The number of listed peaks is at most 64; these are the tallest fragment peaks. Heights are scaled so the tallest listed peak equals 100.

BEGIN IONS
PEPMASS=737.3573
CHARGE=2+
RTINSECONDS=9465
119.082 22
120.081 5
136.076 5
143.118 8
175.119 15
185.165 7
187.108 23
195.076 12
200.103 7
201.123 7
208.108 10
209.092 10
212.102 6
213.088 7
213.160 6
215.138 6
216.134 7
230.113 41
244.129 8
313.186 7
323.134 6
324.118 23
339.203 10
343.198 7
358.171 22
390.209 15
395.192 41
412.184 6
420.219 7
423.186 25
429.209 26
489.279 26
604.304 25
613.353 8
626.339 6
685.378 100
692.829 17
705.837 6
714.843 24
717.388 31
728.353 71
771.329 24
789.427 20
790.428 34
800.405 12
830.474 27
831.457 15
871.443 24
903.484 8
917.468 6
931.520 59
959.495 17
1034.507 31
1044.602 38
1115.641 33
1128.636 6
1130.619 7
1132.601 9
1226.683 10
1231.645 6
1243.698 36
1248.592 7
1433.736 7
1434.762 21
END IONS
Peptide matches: {"QPDVYADPWNLR": "near certain, 99%"}
Modifications: none
Calculated monoisotopic mass: 1472.7048 Da
Mass error: -3.2 ppm
Bonds covered: 6 of 11
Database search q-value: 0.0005
Precursor neutral mass: 1472.700 Da
Order not fixed by the main ion series: Q1-P2, D3-V4, P8-L11
Matched peaks:
- imm Y, 136.076
- y1, 175.119
- b2-H2O, 208.108
- b2-NH3, 209.092
- b3-H2O, 323.134
- b3-NH3, 324.118
- b4-NH3, 423.186
- y5, 685.378
- precursor-H2O^2, 728.353
- b7-H2O, 771.329
- y6, 800.405
- y7, 871.443
- y8, 1034.507
- y10, 1248.592
Looks chimeric with: TQQALTLLDVGTGR, 2+, precursor 736.91. Ions: b2 230.113, b3 358.171, y4 390.209, b4 429.209, y5 489.279, y6 604.304, y7 717.388, y8 830.474, y9 931.520, y10 1044.602, y11 1115.641, y12 1243.698

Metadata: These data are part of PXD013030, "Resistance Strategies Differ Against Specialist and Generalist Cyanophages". Conditions of this sample: organism: Synechococcus; treatment: cyanophage infection. The protease used was trypsin. Fragmentation by HCD; spectra measured on Q Exactive.